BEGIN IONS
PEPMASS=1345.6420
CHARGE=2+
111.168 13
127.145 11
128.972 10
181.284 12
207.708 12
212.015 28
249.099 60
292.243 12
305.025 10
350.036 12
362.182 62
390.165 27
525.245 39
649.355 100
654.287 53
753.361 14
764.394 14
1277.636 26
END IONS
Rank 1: [Gln->pyro-Glu]-QHLYEVNM[Oxidation]GATAVGTGLNADPEYIK
Conf.: probable, 90%
Other possibilities: nothing close
Mods: cyclisation to pyroglutamate on the N-terminus and oxidation on M8
Chemical formula: C118H180N30O40S
Bonds covered: 7 of 24
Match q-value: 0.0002
Species: Bacillus subtilis
Observed mass: 2689.269 Da
Assigned peaks: 649.355 y5; 362.182 b3; 249.099 b2; 654.287 b5; 525.245 b4; 390.165 int PEY; 1277.636 y12; 753.361 b6

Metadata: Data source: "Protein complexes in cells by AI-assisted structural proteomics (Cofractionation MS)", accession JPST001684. The sample was taken from Bacillus subtilis subsp. subtilis str. 168. The digesting enzyme was trypsin. The instrument was Q Exactive.